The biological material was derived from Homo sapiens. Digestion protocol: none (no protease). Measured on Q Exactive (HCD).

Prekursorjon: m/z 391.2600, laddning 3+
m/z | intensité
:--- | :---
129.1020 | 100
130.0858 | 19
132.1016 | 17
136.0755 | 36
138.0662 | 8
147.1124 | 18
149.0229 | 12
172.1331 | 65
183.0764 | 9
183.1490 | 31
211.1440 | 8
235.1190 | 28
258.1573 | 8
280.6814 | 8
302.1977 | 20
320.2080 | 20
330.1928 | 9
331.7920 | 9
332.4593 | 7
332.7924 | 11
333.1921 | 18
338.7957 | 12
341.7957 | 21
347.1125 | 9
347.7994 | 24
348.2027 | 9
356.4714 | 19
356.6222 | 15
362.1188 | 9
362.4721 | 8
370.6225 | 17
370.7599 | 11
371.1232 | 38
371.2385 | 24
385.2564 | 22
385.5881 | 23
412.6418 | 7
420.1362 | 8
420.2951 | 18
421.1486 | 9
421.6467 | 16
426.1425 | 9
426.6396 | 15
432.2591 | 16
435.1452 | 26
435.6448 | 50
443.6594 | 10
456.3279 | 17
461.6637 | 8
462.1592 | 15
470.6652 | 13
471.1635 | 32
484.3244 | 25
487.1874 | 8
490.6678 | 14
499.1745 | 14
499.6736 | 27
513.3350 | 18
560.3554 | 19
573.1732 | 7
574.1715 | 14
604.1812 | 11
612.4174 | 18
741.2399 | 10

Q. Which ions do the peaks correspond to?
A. 147.1124 -> y1 +K | 333.1921 -> y2 +W | 432.2591 -> y3 +V | 560.3554 -> y4 +K | 280.6814 -> y4++ | 258.1573 -> b2 +RT | 371.2385 -> b3 +L | 484.3244 -> b4 +L | 612.4174 -> b5 +K | 370.7599 -> b6++ +K | 420.2951 -> b7++ +V | 513.3350 -> b8++ +W | 129.1020 -> y1-H2O | 130.0858 -> y1-NH3 | 456.3279 -> a4 | 385.2564 -> precursor-H2O+++ | 385.5881 -> precursor-NH3+++

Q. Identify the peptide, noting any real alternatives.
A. {"RTLLKKVWK": "very strong"}

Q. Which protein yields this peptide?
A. Centrosomal protein POC5 (POC5, Q8NA72), residues 278 to 286.

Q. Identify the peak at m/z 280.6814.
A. You are looking at y4++ at m/z 280.6814, which corresponds to the last 4 residues (KVWK), charge 2+.

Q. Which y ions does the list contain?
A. y1, y2, y3 and y4.